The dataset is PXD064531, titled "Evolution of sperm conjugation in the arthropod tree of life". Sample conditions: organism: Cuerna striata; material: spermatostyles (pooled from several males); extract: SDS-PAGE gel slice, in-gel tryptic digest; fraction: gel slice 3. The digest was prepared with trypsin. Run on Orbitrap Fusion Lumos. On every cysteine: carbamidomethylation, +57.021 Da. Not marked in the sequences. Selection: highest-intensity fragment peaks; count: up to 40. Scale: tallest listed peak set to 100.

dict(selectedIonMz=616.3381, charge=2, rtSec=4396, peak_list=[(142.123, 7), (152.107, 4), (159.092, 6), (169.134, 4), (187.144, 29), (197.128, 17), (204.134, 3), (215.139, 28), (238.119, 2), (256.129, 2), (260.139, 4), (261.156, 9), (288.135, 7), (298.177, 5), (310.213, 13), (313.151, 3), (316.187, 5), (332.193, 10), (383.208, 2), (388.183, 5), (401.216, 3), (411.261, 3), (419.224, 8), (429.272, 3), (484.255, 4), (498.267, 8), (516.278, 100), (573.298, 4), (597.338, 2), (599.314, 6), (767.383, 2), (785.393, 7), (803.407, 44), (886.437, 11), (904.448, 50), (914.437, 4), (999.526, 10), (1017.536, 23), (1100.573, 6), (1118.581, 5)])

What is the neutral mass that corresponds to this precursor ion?
Neutral mass: 1230.662 Da; formula: (m/z − 1.00728) × 2.

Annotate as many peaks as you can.
204.134 (y2 +GK) | 261.156 (y3 +G) | 332.193 (y4 +A) | 419.224 (y5 +S) | 516.278 (y6 +P) | 803.407 (y8 +WT) | 904.448 (y9 +T) | 1017.536 (y10 +L) | 1118.581 (y11 +T) | 215.139 (b2 +LT) | 429.272 (b4 +LT) | 401.216 (y5-H2O) | 498.267 (y6-H2O) | 599.314 (y7-H2O) | 785.393 (y8-H2O) | 886.437 (y9-H2O) | 999.526 (y10-H2O) | 1100.573 (y11-H2O) | 197.128 (b2-H2O) | 310.213 (b3-H2O) | 411.261 (b4-H2O) | 597.338 (b5-H2O) | 187.144 (a2) | 238.119 (int PSA-H2O) | 256.129 (int PSA) | 260.139 (int TW-CO) | 288.135 (int TW) | 298.177 (int TLT-H2O) | 313.151 (int PSAG) | 316.187 (int TLT) | 159.092 (Imm-W)

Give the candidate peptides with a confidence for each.
LTLTWTPSAGGK
How sure: 99%
Other contenders: n/a

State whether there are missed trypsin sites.
Missed cleavages: none.

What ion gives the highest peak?
The peak at m/z 516.278 is the ion y6, which here means the last 6 residues (PSAGGK), charge 1+.

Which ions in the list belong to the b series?
b2 and b4.

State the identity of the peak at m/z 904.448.
m/z 904.448, ion y9, the last 9 residues (TWTPSAGGK), charge 1+.